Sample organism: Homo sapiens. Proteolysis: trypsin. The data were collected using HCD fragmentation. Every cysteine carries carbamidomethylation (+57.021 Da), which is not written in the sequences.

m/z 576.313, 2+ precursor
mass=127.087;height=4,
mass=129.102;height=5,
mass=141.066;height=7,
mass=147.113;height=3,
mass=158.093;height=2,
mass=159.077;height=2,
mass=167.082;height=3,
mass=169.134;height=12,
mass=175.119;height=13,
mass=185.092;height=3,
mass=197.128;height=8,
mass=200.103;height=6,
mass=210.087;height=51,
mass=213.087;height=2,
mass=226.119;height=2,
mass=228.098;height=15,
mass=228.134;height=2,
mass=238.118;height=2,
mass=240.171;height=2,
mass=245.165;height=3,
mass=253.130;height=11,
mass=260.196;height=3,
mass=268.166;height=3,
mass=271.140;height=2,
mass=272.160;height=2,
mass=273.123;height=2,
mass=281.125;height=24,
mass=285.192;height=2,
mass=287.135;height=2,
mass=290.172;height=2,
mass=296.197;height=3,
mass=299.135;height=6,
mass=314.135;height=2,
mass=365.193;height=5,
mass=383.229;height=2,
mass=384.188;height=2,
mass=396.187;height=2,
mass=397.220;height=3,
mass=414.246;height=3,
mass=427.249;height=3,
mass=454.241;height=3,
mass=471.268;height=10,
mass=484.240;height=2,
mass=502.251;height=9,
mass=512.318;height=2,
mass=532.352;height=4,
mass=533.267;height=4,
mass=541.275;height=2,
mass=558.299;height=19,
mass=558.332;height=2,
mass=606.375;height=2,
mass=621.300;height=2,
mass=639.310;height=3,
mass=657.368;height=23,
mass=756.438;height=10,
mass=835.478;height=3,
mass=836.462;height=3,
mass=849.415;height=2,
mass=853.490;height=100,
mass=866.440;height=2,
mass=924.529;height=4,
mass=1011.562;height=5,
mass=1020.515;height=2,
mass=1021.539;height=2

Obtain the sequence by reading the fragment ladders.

Precursor at m/z 576.313 and 2+, hence neutral mass 1150.611 Da.

Reading from the C-terminal end, the y series starts at water plus a proton (19.018):
y1 175.119: +156.101 = R
y? 414.246: +239.127 = residues left unassigned
y? 471.268: +57.022 = G
y? 558.299: +87.031 = S
y? 657.368: +99.069 = V
y? 756.438: +99.070 = V
y? 853.490: +97.052 = P
y? 924.529: +71.039 = A
y? 1011.562: +87.033 = S
From the last y ion up to MH+: 140.06 = P with the terminal +43.01

b series, N-terminal end first, starting from the mass of a proton (1.007):
b1 141.066: +140.059 = P with the terminal +43.01
b2 228.098: +87.032 = S
b3 299.135: +71.037 = A
b4 396.187: +97.052 = P

From these steps alone: (carb)-PSAPVVSG<239.127>R.

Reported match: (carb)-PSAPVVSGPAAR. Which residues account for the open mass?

Gap 239.127 -> PAA (239.127)
The whole peptide comes to 1150.609 Da, against 1150.611 measured.

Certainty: near certain
Peak identities: 141.07 -> b1; 158.09 -> y1-NH3; 159.08 -> int SA; 169.13 -> int PV-CO; 175.12 -> y1; 197.13 -> int PV; 200.10 -> a2; 210.09 -> b2-H2O; 226.12 -> int GPA; 228.10 -> b2; 268.17 -> int APV; 271.14 -> a3; 281.13 -> b3-H2O; 296.20 -> int PVV; 299.14 -> b3; 383.23 -> int PVVS; 396.19 -> b4; 397.22 -> y4-NH3; 414.25 -> y4; 427.25 -> y9++; 454.24 -> y5-NH3; 471.27 -> y5; 541.28 -> y6-NH3; 558.30 -> y6; 657.37 -> y7; 756.44 -> y8; 835.48 -> y9-H2O; 836.46 -> y9-NH3; 853.49 -> y9; 924.53 -> y10; 1011.56 -> y11